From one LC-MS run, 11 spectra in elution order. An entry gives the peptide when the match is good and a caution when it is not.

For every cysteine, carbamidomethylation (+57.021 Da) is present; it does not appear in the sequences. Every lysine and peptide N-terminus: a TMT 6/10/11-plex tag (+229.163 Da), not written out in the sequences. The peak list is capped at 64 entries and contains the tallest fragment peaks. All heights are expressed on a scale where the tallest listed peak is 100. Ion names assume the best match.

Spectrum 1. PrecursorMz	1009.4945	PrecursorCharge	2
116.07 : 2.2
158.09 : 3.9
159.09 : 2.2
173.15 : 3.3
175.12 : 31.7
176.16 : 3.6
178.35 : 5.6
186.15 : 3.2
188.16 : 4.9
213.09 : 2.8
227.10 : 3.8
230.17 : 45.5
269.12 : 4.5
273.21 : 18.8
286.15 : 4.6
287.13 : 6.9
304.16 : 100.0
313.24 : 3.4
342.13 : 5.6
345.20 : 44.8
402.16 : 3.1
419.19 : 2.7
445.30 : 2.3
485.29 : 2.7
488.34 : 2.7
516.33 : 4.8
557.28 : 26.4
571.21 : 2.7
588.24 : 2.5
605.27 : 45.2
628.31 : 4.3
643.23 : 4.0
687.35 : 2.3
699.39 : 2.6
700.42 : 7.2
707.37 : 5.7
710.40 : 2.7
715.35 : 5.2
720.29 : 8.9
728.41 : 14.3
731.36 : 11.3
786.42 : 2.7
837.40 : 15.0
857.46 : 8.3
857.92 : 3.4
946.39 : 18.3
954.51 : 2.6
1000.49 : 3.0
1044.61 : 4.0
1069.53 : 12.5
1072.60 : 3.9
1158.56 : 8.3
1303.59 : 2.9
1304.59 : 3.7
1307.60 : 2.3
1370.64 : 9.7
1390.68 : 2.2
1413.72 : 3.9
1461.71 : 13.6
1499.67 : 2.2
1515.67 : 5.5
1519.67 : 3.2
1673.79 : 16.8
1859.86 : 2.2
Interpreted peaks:
m/z 175.12: y1 +R
m/z 304.16: y2 +E
m/z 419.19: y3 +D
m/z 605.27: y4 +W
m/z 720.29: y5 +D
m/z 946.39: y7 +PE
m/z 1390.68: y9 +SK
m/z 1461.71: y10 +A
m/z 731.36: y10^2+
m/z 1673.79: y12 +PD
m/z 837.40: y12^2+
m/z 345.20: b1 +D
m/z 557.28: b3 +PD
m/z 628.31: b4 +A
m/z 715.35: b5 +S
m/z 1072.60: b6 +K
m/z 1413.72: b9 +PED
m/z 707.37: b9^2+
m/z 857.92: b11^2+ +WD
m/z 158.09: y1-NH3
m/z 286.15: y2-H2O
m/z 287.13: y2-NH3
m/z 402.16: y3-NH3
m/z 588.24: y4-NH3
m/z 687.35: a5
m/z 1044.61: a6
m/z 1000.49: precursor-H2O^2+
m/z 213.09: PD internal
m/z 227.10: PE internal
m/z 342.13: PED internal
m/z 445.30: SK internal
m/z 516.33: ASK internal
m/z 643.23: PEDWD internal
m/z 699.39: KPED internal
m/z 728.41: PDASK internal
m/z 159.09: immonium W
m/z 230.17: tag ion
Sequences that fit: {"DPDASKPEDWDER": "confident"}
Error: -2.5 ppm
Bonds covered: 10 of 12
Protein: Calreticulin (CALR, P27797)
Order taken from the database: P2-D3, P7-E8

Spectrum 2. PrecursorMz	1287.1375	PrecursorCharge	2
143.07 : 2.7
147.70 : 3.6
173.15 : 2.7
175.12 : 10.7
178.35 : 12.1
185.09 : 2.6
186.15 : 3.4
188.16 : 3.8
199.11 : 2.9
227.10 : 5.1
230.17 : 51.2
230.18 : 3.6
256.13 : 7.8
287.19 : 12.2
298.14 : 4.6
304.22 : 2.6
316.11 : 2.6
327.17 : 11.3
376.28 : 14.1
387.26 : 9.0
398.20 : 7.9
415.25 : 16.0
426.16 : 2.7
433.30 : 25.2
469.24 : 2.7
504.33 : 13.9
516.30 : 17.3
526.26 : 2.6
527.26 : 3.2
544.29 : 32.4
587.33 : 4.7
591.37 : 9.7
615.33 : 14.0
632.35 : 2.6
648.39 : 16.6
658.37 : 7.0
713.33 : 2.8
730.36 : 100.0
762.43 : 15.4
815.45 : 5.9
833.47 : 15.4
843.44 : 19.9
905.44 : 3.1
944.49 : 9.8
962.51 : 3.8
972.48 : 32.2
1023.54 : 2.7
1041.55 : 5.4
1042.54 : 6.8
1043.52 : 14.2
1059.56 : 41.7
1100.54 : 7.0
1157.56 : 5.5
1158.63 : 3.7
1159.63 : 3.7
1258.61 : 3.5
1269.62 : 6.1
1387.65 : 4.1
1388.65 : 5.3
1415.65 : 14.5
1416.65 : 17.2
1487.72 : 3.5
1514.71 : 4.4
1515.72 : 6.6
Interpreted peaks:
m/z 376.28: y1 +K
m/z 433.30: y2 +G
m/z 504.33: y3 +A
m/z 591.37: y4 +S
m/z 648.39: y5 +G
m/z 762.43: y6 +N
m/z 833.47: y7 +A
m/z 962.51: y8 +E
m/z 1059.56: y9 +P
m/z 1158.63: y10 +V
m/z 287.19: b1 +G
m/z 415.25: b2 +Q
m/z 544.29: b3 +E
m/z 615.33: b4 +A
m/z 730.36: b5 +D
m/z 843.44: b6 +L
m/z 972.48: b7 +E
m/z 1043.52: b8 +A
m/z 1100.54: b9 +G
m/z 1157.56: b10 +G
m/z 1415.65: b12 +EE
m/z 1514.71: b13 +V
m/z 1041.55: y9-H2O
m/z 1042.54: y9-NH3
m/z 527.26: b3-NH3
m/z 713.33: b5-NH3
m/z 387.26: a2
m/z 516.30: a3
m/z 587.33: a4
m/z 815.45: a6
m/z 944.49: a7
m/z 1387.65: a12
m/z 199.11: PE-CO internal
m/z 227.10: PE internal
m/z 298.14: PEA internal
m/z 316.11: EAD internal
m/z 230.17: tag ion
m/z 1159.63: y10 M+1
m/z 1388.65: a12 M+1
m/z 1416.65: b12 M+1
m/z 1515.72: b13 M+1
Sequences that fit: {"GQEADLEAGGEEVPEANGSAGK": "confident"}
Error: -2.1 ppm
Bonds covered: 20 of 21
Protein: Cell growth-regulating nucleolar protein (LYAR, Q9NX58)
Order taken from the database: none

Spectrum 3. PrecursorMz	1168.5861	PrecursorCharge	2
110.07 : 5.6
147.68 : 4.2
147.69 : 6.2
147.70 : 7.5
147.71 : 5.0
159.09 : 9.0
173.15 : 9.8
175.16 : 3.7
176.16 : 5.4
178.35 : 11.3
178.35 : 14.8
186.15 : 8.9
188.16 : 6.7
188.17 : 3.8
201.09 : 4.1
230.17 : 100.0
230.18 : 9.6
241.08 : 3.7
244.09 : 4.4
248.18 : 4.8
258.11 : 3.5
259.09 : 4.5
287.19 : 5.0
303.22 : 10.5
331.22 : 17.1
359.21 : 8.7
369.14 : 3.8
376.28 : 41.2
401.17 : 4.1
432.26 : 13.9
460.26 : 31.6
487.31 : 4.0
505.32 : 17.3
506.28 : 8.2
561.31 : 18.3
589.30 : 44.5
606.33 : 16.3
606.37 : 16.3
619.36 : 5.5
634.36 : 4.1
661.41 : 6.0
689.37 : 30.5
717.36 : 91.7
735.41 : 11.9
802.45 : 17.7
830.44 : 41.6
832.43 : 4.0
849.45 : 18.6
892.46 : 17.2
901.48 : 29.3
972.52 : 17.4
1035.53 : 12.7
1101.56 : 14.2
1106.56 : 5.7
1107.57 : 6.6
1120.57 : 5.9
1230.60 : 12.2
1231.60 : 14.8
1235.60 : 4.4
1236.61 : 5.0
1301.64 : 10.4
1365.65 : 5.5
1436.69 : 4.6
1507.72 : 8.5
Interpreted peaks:
m/z 376.28: y1 +K
m/z 505.32: y2 +E
m/z 606.37: y3 +T
m/z 735.41: y4 +E
m/z 849.45: y5 +N
m/z 1035.53: y6 +W
m/z 1106.56: y7 +A
m/z 1235.60: y8 +E
m/z 331.22: b1 +T
m/z 460.26: b2 +E
m/z 589.30: b3 +E
m/z 717.36: b4 +Q
m/z 830.44: b5 +I
m/z 901.48: b6 +A
m/z 972.52: b7 +A
m/z 1101.56: b8 +E
m/z 1230.60: b9 +E
m/z 1301.64: b10 +A
m/z 487.31: y2-H2O
m/z 832.43: y5-NH3
m/z 303.22: a1
m/z 432.26: a2
m/z 561.31: a3
m/z 689.37: a4
m/z 802.45: a5
m/z 201.09: AE internal
m/z 241.08: EE-H2O internal
m/z 244.09: NE internal
m/z 258.11: EQ internal
m/z 259.09: EE internal
m/z 401.17: AAEE internal
m/z 159.09: immonium W
m/z 230.17: tag ion
m/z 1107.57: y7 M+1
m/z 1231.60: b9 M+1
m/z 1236.61: y8 M+1
Sequences that fit: {"TEEQIAAEEAWNETEK": "confident"}
Error: -0.4 ppm
Bonds covered: 15 of 15
Protein: Unconventional myosin-XVIIIa (MYO18A, Q92614)
Order taken from the database: none

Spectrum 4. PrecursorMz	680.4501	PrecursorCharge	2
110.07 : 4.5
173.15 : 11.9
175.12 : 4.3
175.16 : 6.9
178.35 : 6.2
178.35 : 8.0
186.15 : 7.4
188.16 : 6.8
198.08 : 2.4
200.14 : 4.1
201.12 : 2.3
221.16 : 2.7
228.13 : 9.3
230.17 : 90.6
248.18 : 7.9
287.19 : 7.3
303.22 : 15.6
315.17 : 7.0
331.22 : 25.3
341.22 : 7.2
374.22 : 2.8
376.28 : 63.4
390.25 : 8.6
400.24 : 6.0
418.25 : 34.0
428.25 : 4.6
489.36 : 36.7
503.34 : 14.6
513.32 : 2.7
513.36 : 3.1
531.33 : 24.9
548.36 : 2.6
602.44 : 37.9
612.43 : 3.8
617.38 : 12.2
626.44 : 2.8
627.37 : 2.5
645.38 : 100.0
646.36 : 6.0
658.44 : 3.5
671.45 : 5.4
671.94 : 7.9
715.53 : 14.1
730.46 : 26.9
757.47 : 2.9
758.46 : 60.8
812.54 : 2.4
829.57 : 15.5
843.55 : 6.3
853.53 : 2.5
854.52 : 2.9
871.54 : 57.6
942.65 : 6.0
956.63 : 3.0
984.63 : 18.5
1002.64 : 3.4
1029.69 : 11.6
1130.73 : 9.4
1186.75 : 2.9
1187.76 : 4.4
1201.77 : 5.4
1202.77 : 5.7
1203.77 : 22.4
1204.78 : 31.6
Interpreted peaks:
m/z 376.28: y1 +K
m/z 489.36: y2 +I
m/z 602.44: y3 +L
m/z 715.53: y4 +I
m/z 829.57: y5 +N
m/z 942.65: y6 +L
m/z 1029.69: y7 +S
m/z 331.22: b1 +T
m/z 418.25: b2 +S
m/z 531.33: b3 +L
m/z 645.38: b4 +N
m/z 758.46: b5 +I
m/z 871.54: b6 +L
m/z 984.63: b7 +I
m/z 812.54: y5-NH3
m/z 400.24: b2-H2O
m/z 513.32: b3-H2O
m/z 627.37: b4-H2O
m/z 853.53: b6-H2O
m/z 854.52: b6-NH3
m/z 303.22: a1
m/z 390.25: a2
m/z 503.34: a3
m/z 617.38: a4
m/z 730.46: a5
m/z 843.55: a6
m/z 956.63: a7
m/z 671.45: precursor-H2O^2+
m/z 671.94: precursor-NH3^2+
m/z 200.14: LN-CO internal
m/z 201.12: SL internal
m/z 228.13: LN internal
m/z 315.17: SLN internal
m/z 341.22: LNI internal
m/z 428.25: SLNI internal
m/z 230.17: tag ion
Sequences that fit: {"TSLNILIK": "confident"}
Error: -3.4 ppm
Bonds covered: 7 of 7
Protein: CD109 antigen (CD109, Q6YHK3)
Order taken from the database: none

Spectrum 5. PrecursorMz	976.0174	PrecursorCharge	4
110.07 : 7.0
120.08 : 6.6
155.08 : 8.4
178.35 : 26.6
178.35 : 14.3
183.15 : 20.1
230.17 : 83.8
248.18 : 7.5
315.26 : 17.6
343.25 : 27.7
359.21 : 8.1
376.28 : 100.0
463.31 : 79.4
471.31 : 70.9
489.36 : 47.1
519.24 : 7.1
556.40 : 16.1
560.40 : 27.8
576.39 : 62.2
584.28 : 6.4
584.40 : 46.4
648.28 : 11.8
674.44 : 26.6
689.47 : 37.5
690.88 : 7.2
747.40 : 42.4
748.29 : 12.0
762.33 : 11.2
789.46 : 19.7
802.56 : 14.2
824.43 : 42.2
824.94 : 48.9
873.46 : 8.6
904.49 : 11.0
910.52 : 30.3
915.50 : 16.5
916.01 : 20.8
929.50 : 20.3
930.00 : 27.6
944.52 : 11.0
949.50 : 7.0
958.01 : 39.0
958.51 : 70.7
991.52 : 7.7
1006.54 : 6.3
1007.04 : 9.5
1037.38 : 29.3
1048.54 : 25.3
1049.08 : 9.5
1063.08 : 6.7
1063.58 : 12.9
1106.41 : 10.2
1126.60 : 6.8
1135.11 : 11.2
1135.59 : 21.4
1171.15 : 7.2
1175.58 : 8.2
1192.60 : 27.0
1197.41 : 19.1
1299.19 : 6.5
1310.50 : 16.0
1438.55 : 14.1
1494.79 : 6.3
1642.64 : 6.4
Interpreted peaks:
m/z 376.28: y1 +K
m/z 489.36: y2 +L
m/z 560.40: y3 +A
m/z 674.44: y4 +N
m/z 789.46: y5 +D
m/z 904.49: y6 +D
m/z 991.52: y7 +S
m/z 1048.54: y8 +G
m/z 1192.60: y10 +GS
m/z 343.25: b1 +I
m/z 471.31: b2 +Q
m/z 584.40: b3 +I
m/z 910.52: b6 +PND
m/z 747.40: b11^2+
m/z 824.43: b13^2+ +PG
m/z 929.50: b15^2+ +PL
m/z 958.01: b16^2+ +G
m/z 1006.54: b17^2+ +P
m/z 1063.08: b18^2+ +I
m/z 1135.11: b20^2+ +SG
m/z 1175.58: y10-NH3
m/z 949.50: b16-NH3^2+
m/z 1126.60: b20-NH3^2+
m/z 315.26: a1
m/z 556.40: a3
m/z 155.08: PG internal
m/z 230.17: tag ion
m/z 824.94: b13^2+ M+1
m/z 930.00: b15^2+ M+1
m/z 958.51: b16^2+ M+1
m/z 1007.04: b17^2+ M+1
m/z 1063.58: b18^2+ M+1
Sequences that fit: {"IQIPNDSRPENPGPLGPISGVGGGGLGSGSDDNALK": "confident"}
Error: +0.6 ppm
Bonds covered: 20 of 35
Protein: WD repeat-containing protein 81 (WDR81, Q562E7)
Order taken from the database: P4-D6, S7-N11, P12-G13, P14-L15, S19-G20, V21-L26, G27-S28

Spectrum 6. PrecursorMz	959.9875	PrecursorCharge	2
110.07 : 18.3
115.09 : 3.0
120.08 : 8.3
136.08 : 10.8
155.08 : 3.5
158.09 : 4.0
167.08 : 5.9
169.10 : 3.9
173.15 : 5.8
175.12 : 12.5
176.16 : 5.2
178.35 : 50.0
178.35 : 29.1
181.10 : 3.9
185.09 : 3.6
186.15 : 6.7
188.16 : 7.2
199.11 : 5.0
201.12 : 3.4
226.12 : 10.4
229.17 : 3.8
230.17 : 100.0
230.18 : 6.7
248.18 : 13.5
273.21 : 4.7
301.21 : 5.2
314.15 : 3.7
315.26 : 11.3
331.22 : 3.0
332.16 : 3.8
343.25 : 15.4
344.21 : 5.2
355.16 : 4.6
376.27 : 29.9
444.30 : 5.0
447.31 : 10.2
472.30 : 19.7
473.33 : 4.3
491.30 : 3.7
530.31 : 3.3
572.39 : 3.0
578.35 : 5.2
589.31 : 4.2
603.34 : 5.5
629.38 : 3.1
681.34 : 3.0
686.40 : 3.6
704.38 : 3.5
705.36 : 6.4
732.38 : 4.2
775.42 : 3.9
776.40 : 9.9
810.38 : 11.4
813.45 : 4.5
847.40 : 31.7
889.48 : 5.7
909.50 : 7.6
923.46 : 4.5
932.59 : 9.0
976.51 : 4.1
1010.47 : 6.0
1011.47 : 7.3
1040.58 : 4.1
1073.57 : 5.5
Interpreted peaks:
m/z 376.27: y1 +K
m/z 447.31: y2 +A
m/z 578.35: y3 +M
m/z 909.50: y6 +PSF
m/z 343.25: b1 +L
m/z 472.30: b2 +E
m/z 603.34: b3 +M
m/z 732.38: b4 +E
m/z 847.40: b5 +D
m/z 1010.47: b6 +Y
m/z 315.26: a1
m/z 444.30: a2
m/z 704.38: a4
m/z 314.15: PSF-H2O internal
m/z 332.16: PSF internal
m/z 120.08: immonium F
m/z 136.08: immonium Y
m/z 230.17: tag ion
m/z 1011.47: b6 M+1
Sequences that fit: {"LEMEDYPSFMAK": "confident"}
Error: -0.9 ppm
Bonds covered: 9 of 11
Order taken from the database: P7-F9

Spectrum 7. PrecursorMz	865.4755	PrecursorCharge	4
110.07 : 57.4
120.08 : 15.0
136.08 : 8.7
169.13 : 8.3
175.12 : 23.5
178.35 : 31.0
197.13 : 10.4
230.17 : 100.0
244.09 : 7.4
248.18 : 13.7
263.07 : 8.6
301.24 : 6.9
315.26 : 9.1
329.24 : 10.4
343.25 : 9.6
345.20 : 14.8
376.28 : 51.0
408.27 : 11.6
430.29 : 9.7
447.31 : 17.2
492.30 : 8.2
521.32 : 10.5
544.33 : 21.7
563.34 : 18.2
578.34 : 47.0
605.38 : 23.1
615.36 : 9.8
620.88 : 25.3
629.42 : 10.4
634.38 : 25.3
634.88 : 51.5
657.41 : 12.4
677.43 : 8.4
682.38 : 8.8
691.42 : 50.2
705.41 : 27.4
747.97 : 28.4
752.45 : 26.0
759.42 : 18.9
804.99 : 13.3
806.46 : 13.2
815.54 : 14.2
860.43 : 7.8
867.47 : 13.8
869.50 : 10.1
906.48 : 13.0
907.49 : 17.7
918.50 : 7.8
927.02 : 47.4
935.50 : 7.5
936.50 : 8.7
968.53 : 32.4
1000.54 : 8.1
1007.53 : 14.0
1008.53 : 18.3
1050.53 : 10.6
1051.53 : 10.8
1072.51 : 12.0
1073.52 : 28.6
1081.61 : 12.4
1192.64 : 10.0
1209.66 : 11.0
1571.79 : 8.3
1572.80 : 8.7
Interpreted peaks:
m/z 376.28: y1 +K
m/z 447.31: y2 +A
m/z 605.38: y4 +GT
m/z 752.45: y5 +F
m/z 867.47: y6 +D
m/z 968.53: y7 +T
m/z 1081.61: y8 +I
m/z 1209.66: y9 +Q
m/z 345.20: b1 +D
m/z 815.54: b3 +LK
m/z 408.27: b3^2+
m/z 521.32: b5^2+ +PE
m/z 578.34: b6^2+ +N
m/z 634.88: b7^2+ +I
m/z 691.42: b8^2+ +L
m/z 747.97: b9^2+ +L
m/z 804.99: b10^2+ +N
m/z 869.50: b11^2+ +E
m/z 927.02: b12^2+ +D
m/z 1000.54: b13^2+ +M[Oxidation]
m/z 1192.64: y9-NH3
m/z 918.50: b12-NH3^2+
m/z 430.29: a2
m/z 244.09: EN internal
m/z 263.07: DM[Oxidation] internal
m/z 110.07: immonium H
m/z 120.08: immonium F
m/z 230.17: tag ion
Sequences that fit: {"DLKPENILLNEDM[Oxidation]HIQITDFGTAK": "confident"}
Error: -0.2 ppm
Bonds covered: 19 of 23
Order taken from the database: L2-K3, P4-E5, H14-I15, G21-T22
Apparently also in the isolation window: VYAAATEDM[Oxidation]DCLTFGSPVLMR, 3+, precursor 864.75. Ions: y1 175.12, b2 492.30, b3 563.34, y5 615.36, b4 634.38, b5 705.41, y7 759.42, b6 806.46, y8 906.48, b7 935.50, y9 1007.53, b8 1050.53

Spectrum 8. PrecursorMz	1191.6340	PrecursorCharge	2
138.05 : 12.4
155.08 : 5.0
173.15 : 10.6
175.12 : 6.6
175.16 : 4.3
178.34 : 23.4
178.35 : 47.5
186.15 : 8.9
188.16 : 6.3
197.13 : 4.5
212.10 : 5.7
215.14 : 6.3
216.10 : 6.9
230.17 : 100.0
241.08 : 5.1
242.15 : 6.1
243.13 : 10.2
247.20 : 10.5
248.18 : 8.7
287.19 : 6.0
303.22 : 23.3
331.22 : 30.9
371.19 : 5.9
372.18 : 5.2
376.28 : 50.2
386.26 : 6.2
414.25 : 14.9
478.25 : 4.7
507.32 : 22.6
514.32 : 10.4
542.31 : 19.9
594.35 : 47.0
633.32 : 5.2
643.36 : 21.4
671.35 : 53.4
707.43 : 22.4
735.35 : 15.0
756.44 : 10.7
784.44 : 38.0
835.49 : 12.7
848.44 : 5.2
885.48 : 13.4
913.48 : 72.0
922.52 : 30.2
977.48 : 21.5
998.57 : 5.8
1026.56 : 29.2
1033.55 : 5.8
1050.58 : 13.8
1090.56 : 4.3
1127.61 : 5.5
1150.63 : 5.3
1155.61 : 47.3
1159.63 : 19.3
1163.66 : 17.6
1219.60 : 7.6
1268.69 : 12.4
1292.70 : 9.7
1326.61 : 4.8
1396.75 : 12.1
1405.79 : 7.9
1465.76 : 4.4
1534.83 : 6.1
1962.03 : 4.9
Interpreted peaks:
m/z 376.28: y1 +K
m/z 507.32: y2 +M
m/z 594.35: y3 +S
m/z 707.43: y4 +L
m/z 835.49: y5 +Q
m/z 922.52: y6 +S
m/z 1050.58: y7 +Q
m/z 1163.66: y8 +L
m/z 1292.70: y9 +E
m/z 1405.79: y10 +I
m/z 1534.83: y11 +E
m/z 331.22: b1 +T
m/z 478.25: b2 +M[Oxidation]
m/z 735.35: b4 +QE
m/z 848.44: b5 +L
m/z 977.48: b6 +E
m/z 1090.56: b7 +I
m/z 1219.60: b8 +E
m/z 1033.55: y7-NH3
m/z 414.25: b2-CH4SO
m/z 542.31: b3-CH4SO
m/z 671.35: b4-CH4SO
m/z 784.44: b5-CH4SO
m/z 913.48: b6-CH4SO
m/z 1026.56: b7-CH4SO
m/z 1155.61: b8-CH4SO
m/z 1268.69: b9-CH4SO
m/z 1396.75: b10-CH4SO
m/z 303.22: a1
m/z 1159.63: precursor-CH4SO^2+
m/z 371.19: QEL internal
m/z 372.18: ELE internal
m/z 230.17: tag ion
Sequences that fit: {"TM[Oxidation]QELEIELQSQLSMK": "confident"}
Error: -2.2 ppm
Bonds covered: 14 of 15
Protein: Keratin, type I cytoskeletal 15 (KRT15, P19012)
Order taken from the database: Q3-E4

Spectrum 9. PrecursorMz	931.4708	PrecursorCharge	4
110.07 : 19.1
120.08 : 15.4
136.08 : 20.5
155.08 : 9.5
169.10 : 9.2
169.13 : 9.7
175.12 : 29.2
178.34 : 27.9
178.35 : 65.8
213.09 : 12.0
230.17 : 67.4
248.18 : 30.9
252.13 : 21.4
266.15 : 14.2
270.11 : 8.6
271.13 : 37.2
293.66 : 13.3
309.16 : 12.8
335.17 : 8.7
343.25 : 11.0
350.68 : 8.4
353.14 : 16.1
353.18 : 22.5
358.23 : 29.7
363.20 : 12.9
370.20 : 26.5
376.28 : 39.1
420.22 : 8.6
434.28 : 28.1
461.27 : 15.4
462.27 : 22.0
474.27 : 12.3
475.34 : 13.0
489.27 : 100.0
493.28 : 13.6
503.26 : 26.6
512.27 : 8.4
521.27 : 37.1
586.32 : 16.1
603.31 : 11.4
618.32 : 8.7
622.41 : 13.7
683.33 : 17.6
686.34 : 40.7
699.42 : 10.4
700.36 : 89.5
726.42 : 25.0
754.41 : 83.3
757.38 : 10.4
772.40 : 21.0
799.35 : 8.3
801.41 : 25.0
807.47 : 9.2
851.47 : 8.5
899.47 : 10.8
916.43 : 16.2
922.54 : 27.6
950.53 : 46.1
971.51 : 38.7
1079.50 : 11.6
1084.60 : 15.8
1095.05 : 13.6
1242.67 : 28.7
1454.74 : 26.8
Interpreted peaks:
m/z 175.12: y1 +R
m/z 603.31: y5
m/z 700.36: y6 +P
m/z 350.68: y6^2+
m/z 801.41: y7 +T
m/z 971.51: y9 +GL
m/z 1084.60: y10 +L
m/z 1242.67: y12 +GT
m/z 1454.74: y14 +PD
m/z 358.23: b2 +GA
m/z 489.27: b3 +M
m/z 586.32: b4 +P
m/z 754.41: b6 +PA
m/z 851.47: b7 +P
m/z 950.53: b8 +V
m/z 683.33: y6-NH3
m/z 461.27: a3
m/z 726.42: a6
m/z 922.54: a8
m/z 252.13: PPG internal
m/z 266.15: PPA internal
m/z 270.11: PDG internal
m/z 353.18: PPGT internal
m/z 363.20: PPAP internal
m/z 420.22: PAPPG internal
m/z 462.27: PPAPV internal
m/z 521.27: PPGTPA internal
m/z 230.17: tag ion
Sequences that fit: {"GAMPPAPVPPGTPAPPGPATMM[Oxidation]PDGTLGLTPPTTER": "possible", "GAMPPAPVPPGTPAPPGPATM[Oxidation]MPDGTLGLTPPTTER": "possible"}
Protein: Non-POU domain-containing octamer-binding protein (Nono, Q99K48)

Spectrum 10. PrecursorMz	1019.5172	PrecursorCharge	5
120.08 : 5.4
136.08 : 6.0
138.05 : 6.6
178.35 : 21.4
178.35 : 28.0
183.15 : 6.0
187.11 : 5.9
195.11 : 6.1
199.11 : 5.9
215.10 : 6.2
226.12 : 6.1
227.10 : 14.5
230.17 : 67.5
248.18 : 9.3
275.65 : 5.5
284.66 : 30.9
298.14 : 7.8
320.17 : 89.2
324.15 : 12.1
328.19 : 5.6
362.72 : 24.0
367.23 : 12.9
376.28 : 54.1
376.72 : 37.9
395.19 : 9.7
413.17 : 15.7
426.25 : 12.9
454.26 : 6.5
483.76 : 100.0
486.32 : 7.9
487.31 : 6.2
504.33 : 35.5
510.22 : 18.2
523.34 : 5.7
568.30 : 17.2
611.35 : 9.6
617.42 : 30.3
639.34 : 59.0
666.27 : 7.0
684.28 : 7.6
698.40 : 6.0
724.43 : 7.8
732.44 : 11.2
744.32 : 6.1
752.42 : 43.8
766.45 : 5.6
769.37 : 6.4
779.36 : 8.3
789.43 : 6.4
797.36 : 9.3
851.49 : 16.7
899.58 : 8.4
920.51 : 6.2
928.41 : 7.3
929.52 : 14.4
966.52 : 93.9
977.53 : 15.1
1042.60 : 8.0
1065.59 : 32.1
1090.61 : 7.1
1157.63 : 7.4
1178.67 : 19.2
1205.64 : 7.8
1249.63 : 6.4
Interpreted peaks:
m/z 376.28: y1 +K
m/z 504.33: y2 +Q
m/z 617.42: y3 +I
m/z 732.44: y4 +D
m/z 920.51: y6 +GM
m/z 367.23: b1 +H
m/z 454.26: b2 +S
m/z 568.30: b3 +N
m/z 284.66: b3^2+
m/z 639.34: b4 +A
m/z 320.17: b4^2+
m/z 752.42: b5 +L
m/z 376.72: b5^2+
m/z 851.49: b6 +V
m/z 426.25: b6^2+
m/z 966.52: b7 +D
m/z 483.76: b7^2+
m/z 1065.59: b8 +V
m/z 1178.67: b9 +L
m/z 486.32: y2-H2O
m/z 487.31: y2-NH3
m/z 275.65: b3-H2O^2+
m/z 611.35: a4
m/z 724.43: a5
m/z 187.11: VD-CO internal
m/z 195.11: PP internal
m/z 199.11: PE-CO internal
m/z 215.10: VD internal
m/z 227.10: PE internal
m/z 298.14: PEA internal
m/z 324.15: PPE internal
m/z 328.19: LVD internal
m/z 395.19: PPEA internal
m/z 413.17: PEAD internal
m/z 510.22: PPEAD internal
m/z 698.40: DQKP internal
m/z 136.08: immonium Y
m/z 230.17: tag ion
Sequences that fit: {"HSNALVDVLPPEADSSIM[Oxidation]M[Oxidation]LTSDQKPDVMYADIVGMDIQK": "unlikely", "HSNALVDVLPPEADSSIM[Oxidation]MLTSDQKPDVM[Oxidation]YADIVGMDIQK": "unlikely", "HSNALVDVLPPEADSSIMM[Oxidation]LTSDQKPDVM[Oxidation]YADIVGMDIQK": "unlikely"}
Protein: 26S proteasome regulatory subunit 6B (Psmc4, Q3TUN5)

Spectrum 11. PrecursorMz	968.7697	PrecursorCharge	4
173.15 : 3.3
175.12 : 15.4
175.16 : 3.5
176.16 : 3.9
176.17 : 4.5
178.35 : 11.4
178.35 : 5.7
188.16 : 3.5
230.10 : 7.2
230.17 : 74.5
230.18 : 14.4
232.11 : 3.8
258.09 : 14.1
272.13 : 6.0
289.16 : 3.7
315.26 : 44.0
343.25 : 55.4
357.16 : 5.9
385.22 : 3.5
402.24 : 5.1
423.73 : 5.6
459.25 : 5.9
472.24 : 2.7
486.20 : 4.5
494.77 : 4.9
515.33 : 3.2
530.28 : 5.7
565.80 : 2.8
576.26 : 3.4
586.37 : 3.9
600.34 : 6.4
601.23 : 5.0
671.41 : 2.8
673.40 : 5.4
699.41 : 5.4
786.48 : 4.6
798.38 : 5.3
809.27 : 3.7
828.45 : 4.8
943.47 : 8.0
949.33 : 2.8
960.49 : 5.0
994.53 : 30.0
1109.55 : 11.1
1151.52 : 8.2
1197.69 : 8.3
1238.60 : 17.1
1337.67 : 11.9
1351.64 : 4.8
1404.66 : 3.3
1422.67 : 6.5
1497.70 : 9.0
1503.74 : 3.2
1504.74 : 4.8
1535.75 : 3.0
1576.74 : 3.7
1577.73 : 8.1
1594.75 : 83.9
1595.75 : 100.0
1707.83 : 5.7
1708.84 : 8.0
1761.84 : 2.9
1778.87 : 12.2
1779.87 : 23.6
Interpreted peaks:
m/z 175.12: y1 +R
m/z 1197.69: y11
m/z 828.45: b8-H2O
m/z 230.17: tag ion
Sequences that fit: {"GSSGASVAAAAAAAVAVVESM[Oxidation]VTATEVAPPPPPVEVPIR": "possible"}

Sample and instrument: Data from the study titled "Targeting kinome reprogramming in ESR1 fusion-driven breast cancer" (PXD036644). The study's record names Homo sapiens and Mus musculus. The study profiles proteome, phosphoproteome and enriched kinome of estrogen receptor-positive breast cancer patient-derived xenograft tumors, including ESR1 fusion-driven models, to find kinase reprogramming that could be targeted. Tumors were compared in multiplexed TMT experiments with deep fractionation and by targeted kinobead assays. Recorded for this sample: material: patient-derived xenograft tumor; clinical group: ER-positive breast cancer; fraction: 04. Protein digestion was performed with trypsin. MS2 spectra: HCD, acquired on LTQ Orbitrap.